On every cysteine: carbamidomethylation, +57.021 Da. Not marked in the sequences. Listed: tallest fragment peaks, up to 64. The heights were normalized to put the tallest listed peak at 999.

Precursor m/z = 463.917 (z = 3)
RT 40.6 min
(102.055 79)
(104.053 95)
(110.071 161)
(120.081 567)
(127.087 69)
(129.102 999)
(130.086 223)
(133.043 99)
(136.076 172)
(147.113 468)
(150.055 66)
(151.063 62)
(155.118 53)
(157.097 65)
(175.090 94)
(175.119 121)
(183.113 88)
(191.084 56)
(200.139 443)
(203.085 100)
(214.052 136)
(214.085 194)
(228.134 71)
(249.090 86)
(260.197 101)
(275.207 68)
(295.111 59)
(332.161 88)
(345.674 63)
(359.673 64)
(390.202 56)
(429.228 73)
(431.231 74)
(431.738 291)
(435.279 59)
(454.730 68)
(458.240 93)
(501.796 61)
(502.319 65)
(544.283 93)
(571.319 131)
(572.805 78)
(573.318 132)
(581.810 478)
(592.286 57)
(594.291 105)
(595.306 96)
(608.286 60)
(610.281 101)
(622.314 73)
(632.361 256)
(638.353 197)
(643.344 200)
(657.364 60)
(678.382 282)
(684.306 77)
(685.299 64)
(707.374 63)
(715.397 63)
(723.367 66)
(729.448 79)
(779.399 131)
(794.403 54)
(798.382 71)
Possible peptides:
1. NLCDEKKEILK [0.99]
Calculated mass: 1388.7334 Da
Intensity explained: 39%
Backbone bonds with an ion: 6 of 10
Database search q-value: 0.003
Order taken from the database: D4-K7, E8-I9
Explained peaks:
102.055  imm(E)
129.102  y1-18
130.086  y1-17
133.043  imm(C(cam))
147.113  y1
200.139  a2
228.134  b2
260.197  y2
435.279  y7-18^2+
458.240  p-17^3+
501.796  y8^2+
502.319  y4
572.805  y9-18^2+
581.810  y9^2+
638.353  y10^2+

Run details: Enzyme used for proteolysis: trypsin. Instrument = Orbitrap Exploris 480; fragmentation = HCD.